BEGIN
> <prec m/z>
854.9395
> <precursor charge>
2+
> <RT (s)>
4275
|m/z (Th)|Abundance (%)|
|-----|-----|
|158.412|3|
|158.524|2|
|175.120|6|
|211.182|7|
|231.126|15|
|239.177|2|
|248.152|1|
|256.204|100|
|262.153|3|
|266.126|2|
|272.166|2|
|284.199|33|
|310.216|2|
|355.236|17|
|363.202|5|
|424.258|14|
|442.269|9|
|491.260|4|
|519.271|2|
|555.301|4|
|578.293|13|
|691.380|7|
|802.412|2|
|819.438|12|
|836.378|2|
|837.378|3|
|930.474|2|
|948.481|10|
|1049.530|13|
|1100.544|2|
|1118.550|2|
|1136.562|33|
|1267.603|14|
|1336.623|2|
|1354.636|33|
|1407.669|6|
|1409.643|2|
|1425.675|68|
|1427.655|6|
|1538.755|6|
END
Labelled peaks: y1 at 175.12, y2 at 262.15, y3 at 363.20, y4 at 491.26, y5 at 578.29, y6 at 691.38, y7 at 819.44, y8 at 948.48, y9 at 1049.53, y10 at 1136.56, y11 at 1267.60, y12 at 1354.64, y13 at 1425.68, y14 at 1538.76, b2 at 284.20, b3 at 355.24, b4 at 442.27, y7-NH3 at 802.41, y8-H2O at 930.47, y10-H2O at 1118.55, y12-H2O at 1336.62, y13-H2O at 1407.67, b4-H2O at 424.26, b5-H2O at 555.30, a2 at 256.20
Best match: [+57.0215]-LIASMSTEQLSQTSR (likely, 80%)
Observed mass: 1707.864 Da

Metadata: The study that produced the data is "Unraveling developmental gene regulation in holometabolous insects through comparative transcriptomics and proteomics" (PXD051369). The biological source of the sample is Bombyx mori. Sample details: material: whole animal; time: egg, freshly laid (white); stage: egg. Protein cleavage by trypsin. The peptide ions were fragmented by HCD; the mass spectrometer was Orbitrap Exploris 480.